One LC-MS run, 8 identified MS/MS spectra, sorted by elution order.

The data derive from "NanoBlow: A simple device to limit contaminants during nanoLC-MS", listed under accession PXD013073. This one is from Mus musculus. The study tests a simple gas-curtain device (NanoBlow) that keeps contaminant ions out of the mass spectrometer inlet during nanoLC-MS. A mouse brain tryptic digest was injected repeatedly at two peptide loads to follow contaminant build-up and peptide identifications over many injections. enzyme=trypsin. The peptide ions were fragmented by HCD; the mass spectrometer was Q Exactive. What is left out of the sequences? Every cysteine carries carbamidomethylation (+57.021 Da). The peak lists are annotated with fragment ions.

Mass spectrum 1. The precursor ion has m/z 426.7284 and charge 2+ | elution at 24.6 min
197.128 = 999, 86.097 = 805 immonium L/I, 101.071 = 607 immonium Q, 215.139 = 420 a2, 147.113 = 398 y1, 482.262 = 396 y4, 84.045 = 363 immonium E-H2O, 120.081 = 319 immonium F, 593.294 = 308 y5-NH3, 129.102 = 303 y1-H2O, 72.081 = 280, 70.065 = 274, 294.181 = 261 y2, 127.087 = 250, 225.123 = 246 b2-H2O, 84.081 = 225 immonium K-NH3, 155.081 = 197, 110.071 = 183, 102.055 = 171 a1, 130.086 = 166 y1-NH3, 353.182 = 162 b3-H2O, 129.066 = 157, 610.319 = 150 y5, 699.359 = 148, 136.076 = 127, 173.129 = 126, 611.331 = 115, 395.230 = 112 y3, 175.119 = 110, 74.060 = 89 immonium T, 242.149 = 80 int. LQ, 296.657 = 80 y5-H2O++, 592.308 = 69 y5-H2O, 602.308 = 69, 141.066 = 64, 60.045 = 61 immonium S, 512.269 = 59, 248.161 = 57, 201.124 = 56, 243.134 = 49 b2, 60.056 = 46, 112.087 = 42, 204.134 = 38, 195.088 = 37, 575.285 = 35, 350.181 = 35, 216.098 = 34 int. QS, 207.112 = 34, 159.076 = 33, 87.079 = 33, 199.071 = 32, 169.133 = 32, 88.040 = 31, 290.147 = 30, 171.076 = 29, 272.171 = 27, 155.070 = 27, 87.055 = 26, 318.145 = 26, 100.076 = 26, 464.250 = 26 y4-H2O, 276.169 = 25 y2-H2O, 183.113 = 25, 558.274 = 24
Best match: ELQSTFK
Probability: 0.99
Mods: none
Protein's organism: Mus musculus
Stretches of unproven order: E1-L2

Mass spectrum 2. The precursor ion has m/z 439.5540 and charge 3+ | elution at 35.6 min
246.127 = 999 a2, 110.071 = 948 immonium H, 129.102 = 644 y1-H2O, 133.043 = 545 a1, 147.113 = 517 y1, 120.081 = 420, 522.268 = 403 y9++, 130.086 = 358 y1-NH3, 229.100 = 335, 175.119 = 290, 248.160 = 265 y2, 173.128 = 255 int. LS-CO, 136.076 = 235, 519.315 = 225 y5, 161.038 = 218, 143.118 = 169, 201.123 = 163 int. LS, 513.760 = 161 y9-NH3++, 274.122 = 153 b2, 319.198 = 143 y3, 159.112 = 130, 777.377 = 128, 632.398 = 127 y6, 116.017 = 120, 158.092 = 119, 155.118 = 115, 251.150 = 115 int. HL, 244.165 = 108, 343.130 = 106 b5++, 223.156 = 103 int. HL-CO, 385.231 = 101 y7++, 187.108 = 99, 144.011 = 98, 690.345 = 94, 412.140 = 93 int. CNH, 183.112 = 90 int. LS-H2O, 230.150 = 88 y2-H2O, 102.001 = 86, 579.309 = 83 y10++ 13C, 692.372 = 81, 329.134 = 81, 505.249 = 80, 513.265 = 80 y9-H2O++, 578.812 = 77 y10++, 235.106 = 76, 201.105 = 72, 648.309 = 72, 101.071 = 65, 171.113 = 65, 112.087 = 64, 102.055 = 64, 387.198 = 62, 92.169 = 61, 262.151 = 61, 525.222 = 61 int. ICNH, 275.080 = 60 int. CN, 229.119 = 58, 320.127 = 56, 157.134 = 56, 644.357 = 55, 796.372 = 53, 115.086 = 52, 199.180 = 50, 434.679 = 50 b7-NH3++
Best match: CICNHLSLATK
Probability: 0.99
Mods: only the fixed ones
Protein's organism: Mus musculus
Stretches of unproven order: C3-N4, S7-L8

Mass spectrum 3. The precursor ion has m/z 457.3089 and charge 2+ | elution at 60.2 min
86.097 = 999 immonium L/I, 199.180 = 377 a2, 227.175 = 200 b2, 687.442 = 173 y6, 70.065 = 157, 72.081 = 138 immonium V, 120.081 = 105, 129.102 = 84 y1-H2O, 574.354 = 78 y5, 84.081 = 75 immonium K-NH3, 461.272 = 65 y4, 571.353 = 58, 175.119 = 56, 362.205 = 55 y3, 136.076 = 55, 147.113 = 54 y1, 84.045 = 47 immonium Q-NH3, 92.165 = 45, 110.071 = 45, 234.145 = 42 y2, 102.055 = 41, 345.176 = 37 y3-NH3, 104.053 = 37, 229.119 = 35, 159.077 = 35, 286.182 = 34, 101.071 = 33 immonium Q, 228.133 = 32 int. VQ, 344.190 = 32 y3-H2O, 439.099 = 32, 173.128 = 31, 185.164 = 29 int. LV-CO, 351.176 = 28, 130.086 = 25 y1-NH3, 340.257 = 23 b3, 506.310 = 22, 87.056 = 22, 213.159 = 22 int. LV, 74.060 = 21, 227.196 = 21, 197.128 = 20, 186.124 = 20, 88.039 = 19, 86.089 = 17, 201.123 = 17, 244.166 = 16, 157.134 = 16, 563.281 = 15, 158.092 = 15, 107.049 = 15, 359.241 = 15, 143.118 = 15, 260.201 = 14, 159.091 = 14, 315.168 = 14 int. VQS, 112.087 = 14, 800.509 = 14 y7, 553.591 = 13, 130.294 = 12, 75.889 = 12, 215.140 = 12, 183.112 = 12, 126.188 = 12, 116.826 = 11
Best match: LLLLVQSK
Probability: 0.99
Mods: none
Protein's organism: Mus musculus
Stretches of unproven order: none

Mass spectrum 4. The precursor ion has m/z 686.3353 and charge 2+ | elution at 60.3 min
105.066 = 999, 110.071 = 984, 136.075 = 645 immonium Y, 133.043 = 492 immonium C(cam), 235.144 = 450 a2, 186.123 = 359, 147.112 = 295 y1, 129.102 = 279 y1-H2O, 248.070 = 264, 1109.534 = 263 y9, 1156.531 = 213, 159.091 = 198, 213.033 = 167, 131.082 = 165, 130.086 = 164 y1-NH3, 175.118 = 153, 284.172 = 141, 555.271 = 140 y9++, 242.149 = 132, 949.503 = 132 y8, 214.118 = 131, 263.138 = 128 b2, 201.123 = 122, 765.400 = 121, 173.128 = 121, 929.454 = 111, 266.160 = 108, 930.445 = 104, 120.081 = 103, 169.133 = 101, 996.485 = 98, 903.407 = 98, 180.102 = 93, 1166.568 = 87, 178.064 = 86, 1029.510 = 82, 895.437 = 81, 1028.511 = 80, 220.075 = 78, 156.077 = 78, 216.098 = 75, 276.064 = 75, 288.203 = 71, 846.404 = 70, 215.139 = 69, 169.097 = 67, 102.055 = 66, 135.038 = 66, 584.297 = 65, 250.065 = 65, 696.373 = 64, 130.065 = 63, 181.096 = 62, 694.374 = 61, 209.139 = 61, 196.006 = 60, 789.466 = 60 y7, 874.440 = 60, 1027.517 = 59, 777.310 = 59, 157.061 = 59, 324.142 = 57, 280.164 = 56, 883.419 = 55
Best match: VYCCDLTTLVK
Probability: 0.90
Mods: only the fixed ones
Protein's organism: Mus musculus
Stretches of unproven order: V1-Y2, D5-V10

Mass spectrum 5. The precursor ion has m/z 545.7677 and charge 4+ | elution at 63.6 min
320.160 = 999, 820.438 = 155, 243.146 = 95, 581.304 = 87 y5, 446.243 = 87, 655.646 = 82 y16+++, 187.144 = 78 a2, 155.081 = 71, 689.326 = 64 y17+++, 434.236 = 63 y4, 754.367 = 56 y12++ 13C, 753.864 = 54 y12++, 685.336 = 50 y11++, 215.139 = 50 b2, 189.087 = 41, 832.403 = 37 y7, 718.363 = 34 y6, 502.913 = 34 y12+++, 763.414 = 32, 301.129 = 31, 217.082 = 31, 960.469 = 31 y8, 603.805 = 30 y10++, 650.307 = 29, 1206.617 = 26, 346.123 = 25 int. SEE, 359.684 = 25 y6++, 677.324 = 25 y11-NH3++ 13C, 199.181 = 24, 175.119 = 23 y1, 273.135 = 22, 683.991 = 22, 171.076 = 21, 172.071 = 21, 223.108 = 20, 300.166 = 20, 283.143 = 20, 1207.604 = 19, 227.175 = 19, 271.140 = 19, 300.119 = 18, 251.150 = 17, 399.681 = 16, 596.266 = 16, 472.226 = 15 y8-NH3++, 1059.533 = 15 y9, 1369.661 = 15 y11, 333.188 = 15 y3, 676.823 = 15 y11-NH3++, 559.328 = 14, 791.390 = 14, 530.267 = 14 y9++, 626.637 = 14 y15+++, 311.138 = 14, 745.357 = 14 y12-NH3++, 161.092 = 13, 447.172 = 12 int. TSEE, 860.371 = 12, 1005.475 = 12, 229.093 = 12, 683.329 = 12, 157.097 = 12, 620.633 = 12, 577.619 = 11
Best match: ITSEELHYFVQNHFTSAR isolated at M+1
Probability: 0.90
Mods: none
Stretches of unproven order: E4-L6, S16-A17

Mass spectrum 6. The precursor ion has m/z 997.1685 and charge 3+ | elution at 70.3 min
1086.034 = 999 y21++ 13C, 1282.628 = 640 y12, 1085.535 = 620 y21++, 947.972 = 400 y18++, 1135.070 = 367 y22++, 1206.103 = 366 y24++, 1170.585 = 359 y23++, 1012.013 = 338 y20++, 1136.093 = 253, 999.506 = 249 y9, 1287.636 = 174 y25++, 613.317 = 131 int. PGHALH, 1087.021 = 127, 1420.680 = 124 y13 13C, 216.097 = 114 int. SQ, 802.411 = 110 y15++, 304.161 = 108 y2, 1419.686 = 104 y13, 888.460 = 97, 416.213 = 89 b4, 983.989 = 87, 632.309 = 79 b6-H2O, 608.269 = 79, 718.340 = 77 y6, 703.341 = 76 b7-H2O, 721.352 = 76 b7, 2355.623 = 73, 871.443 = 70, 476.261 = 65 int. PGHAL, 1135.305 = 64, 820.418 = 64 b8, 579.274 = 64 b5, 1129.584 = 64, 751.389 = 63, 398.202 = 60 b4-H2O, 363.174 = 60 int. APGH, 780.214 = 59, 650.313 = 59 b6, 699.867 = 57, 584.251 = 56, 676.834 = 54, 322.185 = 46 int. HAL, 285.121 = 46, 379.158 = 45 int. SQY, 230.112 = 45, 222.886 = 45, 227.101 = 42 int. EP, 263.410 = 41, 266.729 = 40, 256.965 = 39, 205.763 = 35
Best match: LSSQYAAVFGAPGHALHPGEPALGEVEER
Probability: 0.90
Mods: none
Protein's organism: Mus musculus
Stretches of unproven order: L1-Q4, G10-A11, P12-H14, A15-L16, P18-E20, P21-L23, G24-E27, E28-R29

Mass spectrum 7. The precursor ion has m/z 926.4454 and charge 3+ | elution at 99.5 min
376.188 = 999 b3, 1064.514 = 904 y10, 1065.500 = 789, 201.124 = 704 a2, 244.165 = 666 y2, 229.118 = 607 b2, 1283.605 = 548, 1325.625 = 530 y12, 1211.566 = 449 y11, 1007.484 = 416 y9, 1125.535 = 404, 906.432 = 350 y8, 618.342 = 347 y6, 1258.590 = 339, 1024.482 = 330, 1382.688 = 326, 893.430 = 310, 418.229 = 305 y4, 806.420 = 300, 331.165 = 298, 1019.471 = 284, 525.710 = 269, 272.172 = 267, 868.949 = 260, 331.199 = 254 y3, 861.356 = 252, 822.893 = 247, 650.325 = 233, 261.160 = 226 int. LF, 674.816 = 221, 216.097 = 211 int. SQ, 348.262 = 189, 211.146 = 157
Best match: DLFLQGAYDTISQNFGTCQSLSSPK
Probability: 0.90
Mods: only the fixed ones
Protein's organism: Mus musculus
Stretches of unproven order: D1-L2, L4-Q13, C18-Q19, S20-L21, P24-K25

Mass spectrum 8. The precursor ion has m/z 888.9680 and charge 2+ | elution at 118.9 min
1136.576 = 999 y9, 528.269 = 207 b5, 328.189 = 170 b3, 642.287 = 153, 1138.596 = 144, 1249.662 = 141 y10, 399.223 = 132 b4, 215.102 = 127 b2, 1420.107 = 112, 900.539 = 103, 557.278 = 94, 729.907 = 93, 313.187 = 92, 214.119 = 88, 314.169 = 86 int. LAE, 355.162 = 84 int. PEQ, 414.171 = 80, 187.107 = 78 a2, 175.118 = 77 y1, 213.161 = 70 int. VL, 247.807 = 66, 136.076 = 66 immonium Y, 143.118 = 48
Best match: DVLAEIPEQLLSYMR
Probability: 0.90
Mods: none
Protein's organism: Mus musculus
Stretches of unproven order: D1-V2, P7-M14